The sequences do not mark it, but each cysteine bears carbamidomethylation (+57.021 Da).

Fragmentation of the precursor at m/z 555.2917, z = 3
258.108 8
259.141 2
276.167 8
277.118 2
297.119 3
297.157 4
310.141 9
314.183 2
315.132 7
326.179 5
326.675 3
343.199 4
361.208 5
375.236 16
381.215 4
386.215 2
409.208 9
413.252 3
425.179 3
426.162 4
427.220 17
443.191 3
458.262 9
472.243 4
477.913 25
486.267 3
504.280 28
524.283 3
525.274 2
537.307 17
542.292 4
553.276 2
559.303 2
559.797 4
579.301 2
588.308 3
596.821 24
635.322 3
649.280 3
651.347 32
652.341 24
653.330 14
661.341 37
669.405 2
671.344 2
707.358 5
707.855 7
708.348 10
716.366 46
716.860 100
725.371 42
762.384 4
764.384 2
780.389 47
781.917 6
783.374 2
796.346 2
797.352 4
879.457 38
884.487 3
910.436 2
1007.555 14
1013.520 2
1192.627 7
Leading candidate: TLQEGQKVEFEVTR
Conf.: 99%
Could also be: -
Matched intensity: 74%
Bonds covered: 11 of 13
From protein: Cold-shock protein CspD (cspD, Q1D6F1)
Position in protein: 41-54
Observed mass: 1662.853 Da
Order taken from the database: G5-Q6, T13-R14
Explained peaks: 258.108 -> int(QE), 259.141 -> y2-NH3, 276.167 -> y2, 277.118 -> int(EF), 297.119 -> int(QEG-H2O), 314.183 -> int(GQK), 315.132 -> int(QEG), 326.179 -> y5++, 343.199 -> b3, 375.236 -> y3, 413.252 -> int(GQKV), 443.191 -> int(QEGQ), 472.243 -> b4, 486.267 -> y4-H2O, 504.280 -> y4, 559.303 -> y9-H2O++, 559.797 -> y9-NH3++, 588.308 -> y10-NH3++, 596.821 -> y10++, 651.347 -> y5, 652.341 -> y11-H2O++, 661.341 -> y11++, 716.366 -> y12-H2O++, 716.860 -> y12-NH3++, 725.371 -> y12++, 762.384 -> y6-H2O, 780.389 -> y6, 781.917 -> y13++, 879.457 -> y7, 884.487 -> b8, 1007.555 -> y8, 1013.520 -> b9, 1192.627 -> y10

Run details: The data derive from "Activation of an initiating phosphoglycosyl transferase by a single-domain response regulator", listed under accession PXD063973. The sample was obtained from Myxococcus xanthus DK 1622. Sample details: strain: DK1622 background; material: cells. The protein sample was treated with trypsin for digestion. The instrument in this experiment was Orbitrap Exploris 480; ions were fragmented by HCD.